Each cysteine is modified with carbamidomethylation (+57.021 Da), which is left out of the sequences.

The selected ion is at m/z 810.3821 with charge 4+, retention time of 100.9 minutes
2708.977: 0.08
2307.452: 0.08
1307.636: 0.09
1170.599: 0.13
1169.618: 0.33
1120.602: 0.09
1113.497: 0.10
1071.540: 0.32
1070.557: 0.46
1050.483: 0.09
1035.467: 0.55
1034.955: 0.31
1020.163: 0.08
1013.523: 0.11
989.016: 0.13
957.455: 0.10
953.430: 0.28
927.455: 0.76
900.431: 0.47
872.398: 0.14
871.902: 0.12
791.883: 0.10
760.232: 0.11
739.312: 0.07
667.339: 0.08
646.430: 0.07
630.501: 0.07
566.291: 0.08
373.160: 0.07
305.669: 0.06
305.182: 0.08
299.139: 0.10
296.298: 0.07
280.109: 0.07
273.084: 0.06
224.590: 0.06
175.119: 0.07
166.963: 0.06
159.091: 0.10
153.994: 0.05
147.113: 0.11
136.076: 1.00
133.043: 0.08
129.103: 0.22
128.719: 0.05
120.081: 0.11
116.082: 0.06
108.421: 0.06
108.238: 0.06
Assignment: ISRVEAEDLGVYYCFQGSHVPYTFGGGTK via the M+1 peak
Match confidence: 0.60
Fragment ions: 120.081: imm(F) | 129.103: y1-H2O | 133.043: imm(C(cam)) | 136.076: imm(Y) | 147.113: y1 | 305.182: y3 | 566.291: y6 | 667.339: y7 | 791.883: y15 2+ | 871.902: y16 2+ | 872.398: y16 2+ 13C | 900.431: b8 | 927.455: y9 | 953.430: y17 2+ | 1013.523: b9 | 1034.955: y18 2+ | 1169.618: b11 | 1307.636: y13

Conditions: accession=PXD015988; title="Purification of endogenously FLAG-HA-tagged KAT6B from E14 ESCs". Sample from Mus musculus. Digest: trypsin. Instrument = Orbitrap Fusion Lumos; fragmentation = HCD.